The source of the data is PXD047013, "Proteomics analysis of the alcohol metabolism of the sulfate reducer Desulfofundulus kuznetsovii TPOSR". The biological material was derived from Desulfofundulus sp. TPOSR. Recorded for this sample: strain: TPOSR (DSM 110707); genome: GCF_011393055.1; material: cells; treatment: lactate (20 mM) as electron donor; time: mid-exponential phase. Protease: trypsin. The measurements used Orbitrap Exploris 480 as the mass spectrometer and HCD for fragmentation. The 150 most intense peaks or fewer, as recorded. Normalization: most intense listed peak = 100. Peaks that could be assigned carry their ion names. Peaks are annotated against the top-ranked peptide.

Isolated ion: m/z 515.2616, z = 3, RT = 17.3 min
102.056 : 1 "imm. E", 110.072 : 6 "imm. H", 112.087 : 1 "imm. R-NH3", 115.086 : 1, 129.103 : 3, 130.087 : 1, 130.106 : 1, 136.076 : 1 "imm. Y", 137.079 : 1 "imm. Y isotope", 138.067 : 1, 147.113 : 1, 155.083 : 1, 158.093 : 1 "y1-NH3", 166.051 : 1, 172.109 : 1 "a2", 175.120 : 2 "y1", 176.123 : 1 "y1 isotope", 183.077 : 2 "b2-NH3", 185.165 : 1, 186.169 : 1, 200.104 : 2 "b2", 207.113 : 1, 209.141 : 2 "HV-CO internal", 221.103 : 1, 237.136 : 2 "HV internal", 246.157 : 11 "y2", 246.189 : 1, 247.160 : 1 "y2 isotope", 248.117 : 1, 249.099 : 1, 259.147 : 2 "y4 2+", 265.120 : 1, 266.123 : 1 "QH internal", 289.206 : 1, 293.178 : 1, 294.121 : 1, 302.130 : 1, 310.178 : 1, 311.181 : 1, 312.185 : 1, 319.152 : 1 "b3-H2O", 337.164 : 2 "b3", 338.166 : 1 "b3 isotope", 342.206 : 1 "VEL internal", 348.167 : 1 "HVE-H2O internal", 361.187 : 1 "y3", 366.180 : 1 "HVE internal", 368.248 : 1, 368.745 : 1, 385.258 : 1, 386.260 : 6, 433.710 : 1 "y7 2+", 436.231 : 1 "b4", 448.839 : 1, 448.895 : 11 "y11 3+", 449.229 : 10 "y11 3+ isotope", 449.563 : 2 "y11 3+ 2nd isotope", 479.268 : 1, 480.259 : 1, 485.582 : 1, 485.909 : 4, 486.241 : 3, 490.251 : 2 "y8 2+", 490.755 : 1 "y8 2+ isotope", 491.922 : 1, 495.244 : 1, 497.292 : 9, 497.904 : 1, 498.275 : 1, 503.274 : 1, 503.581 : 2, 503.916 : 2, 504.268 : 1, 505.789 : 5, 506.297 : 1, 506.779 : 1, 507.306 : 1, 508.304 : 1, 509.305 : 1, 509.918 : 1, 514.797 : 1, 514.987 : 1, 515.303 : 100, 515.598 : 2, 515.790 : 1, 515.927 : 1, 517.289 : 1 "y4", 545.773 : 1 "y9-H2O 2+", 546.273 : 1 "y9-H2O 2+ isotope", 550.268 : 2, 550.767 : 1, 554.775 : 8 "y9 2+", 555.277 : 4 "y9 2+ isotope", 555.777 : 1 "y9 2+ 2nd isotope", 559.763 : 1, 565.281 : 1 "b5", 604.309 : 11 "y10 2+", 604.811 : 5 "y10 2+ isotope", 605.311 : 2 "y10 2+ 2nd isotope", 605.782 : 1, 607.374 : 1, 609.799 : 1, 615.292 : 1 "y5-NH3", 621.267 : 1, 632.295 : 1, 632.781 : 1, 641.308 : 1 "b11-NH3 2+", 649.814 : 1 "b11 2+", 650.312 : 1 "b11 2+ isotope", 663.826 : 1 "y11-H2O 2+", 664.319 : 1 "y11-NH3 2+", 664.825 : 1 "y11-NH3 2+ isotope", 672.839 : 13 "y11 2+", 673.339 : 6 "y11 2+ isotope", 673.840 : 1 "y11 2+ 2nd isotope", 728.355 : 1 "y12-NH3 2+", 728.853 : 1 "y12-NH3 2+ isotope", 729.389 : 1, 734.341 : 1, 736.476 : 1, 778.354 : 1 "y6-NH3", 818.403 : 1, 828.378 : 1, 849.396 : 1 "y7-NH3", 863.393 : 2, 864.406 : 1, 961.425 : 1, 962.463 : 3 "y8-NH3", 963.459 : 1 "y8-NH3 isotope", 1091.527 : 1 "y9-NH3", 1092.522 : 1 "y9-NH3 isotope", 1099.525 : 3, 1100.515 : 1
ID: AQHVELAYDRDAR
Confidence: high, 99%
PTMs: none
Theoretical neutral mass: 1542.7539 Da
Cleavages seen: 9 of 12
Neutral mass: 1542.763 Da
Order taken from the database: A1-Q2, A7-D9